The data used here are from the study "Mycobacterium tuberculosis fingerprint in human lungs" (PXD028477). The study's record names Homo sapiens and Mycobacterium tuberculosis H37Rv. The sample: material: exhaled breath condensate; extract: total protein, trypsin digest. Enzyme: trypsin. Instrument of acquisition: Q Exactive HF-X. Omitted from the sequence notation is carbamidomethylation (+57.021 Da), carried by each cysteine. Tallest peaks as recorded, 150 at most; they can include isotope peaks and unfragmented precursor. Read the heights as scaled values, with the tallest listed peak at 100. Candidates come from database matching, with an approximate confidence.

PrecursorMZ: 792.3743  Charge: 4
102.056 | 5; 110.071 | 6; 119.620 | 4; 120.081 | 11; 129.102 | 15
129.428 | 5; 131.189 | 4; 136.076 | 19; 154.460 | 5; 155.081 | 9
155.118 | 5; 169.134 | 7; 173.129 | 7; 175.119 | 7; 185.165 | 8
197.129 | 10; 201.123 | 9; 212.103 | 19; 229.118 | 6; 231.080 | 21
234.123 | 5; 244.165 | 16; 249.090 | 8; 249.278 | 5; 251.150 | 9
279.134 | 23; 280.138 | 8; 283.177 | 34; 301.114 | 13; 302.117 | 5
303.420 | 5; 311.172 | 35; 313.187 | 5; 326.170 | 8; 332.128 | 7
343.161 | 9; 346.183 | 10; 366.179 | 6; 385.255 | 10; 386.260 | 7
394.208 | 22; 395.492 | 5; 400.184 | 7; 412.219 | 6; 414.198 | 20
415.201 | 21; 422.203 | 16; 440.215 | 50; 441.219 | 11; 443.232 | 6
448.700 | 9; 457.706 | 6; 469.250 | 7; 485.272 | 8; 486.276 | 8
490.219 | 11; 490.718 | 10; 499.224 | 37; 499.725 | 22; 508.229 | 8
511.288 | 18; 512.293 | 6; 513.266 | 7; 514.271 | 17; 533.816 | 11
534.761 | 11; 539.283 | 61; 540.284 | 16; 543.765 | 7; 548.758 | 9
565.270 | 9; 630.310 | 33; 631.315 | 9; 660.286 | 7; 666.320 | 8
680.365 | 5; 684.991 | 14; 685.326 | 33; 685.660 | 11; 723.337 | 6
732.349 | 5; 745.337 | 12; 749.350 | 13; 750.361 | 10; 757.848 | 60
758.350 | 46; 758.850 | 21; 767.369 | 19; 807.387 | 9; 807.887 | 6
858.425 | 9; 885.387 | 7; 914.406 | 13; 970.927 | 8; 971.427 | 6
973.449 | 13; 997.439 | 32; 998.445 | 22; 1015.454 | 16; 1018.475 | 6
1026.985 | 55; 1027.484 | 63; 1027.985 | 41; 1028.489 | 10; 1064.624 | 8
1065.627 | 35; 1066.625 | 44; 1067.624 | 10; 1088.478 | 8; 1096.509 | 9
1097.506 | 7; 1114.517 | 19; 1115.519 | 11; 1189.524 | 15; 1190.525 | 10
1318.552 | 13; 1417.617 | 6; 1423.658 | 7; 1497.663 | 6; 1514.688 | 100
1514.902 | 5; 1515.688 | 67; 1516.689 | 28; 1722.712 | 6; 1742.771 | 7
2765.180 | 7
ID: LHEGQTTM(+15.99)TVPGGVEVPVETDDIDHFGNR (confidence 99%)
Molecular formula: C134H208N38O49S; Mass error: +0.2 ppm; Intensity explained: 67%; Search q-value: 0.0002; Species: Mycobacterium tuberculosis; Observed mass: 3165.468 Da
Peak assignments: 102.056 -> immonium E; 110.071 -> immonium H; 120.081 -> immonium F; 155.081 -> internal-PG; 169.134 -> internal-VP-CO; 173.129 -> internal-TV-CO; 175.119 -> y1; 197.129 -> internal-VP; 201.123 -> internal-TV; 212.103 -> internal-PGG; 229.118 -> internal-VE; 231.080 -> internal-TM(+15.99)-H2O; 249.090 -> internal-TM(+15.99); 251.150 -> b2; 311.172 -> internal-VPGG; 326.170 -> internal-EVP; 343.161 -> internal-GGVE; 346.183 -> y3; 366.179 -> internal-IDH; 440.215 -> internal-PGGVE; 441.219 -> internal-PGGVE iso1; 448.700 -> b8-H2O++; 457.706 -> b8++; 499.224 -> b9-H2O++; 499.725 -> b9-H2O++ iso1; 508.229 -> b9++; 539.283 -> internal-PGGVEV; 540.284 -> internal-PGGVEV iso1; 548.758 -> b10-H2O++; 565.270 -> b5; 630.310 -> y5; 631.315 -> y5 iso1; 666.320 -> b6; 684.991 -> y19+++; 685.326 -> y19+++ iso1; 685.660 -> y19+++ iso2; 745.337 -> y6; 757.848 -> y13++; 758.350 -> y13++ iso1; 758.850 -> y13++ iso2; 767.369 -> b7; 807.387 -> y14++; 807.887 -> y14++ iso1; 858.425 -> y7; 914.406 -> b8; 973.449 -> y8; 997.439 -> b9-H2O; 998.445 -> b9-H2O iso1; 1015.454 -> b9; 1018.475 -> y28+++; 1026.985 -> y19++; 1027.484 -> y19++ iso1; 1027.985 -> y19++ iso2; 1028.489 -> y19++ iso3; 1088.478 -> y9; 1096.509 -> b10-H2O; 1097.506 -> b10-H2O iso1; 1114.517 -> b10; 1115.519 -> b10 iso1; 1189.524 -> y10; 1190.525 -> y10 iso1; 1497.663 -> y13-NH3; 1514.688 -> y13; 1515.688 -> y13 iso1; 1516.689 -> y13 iso2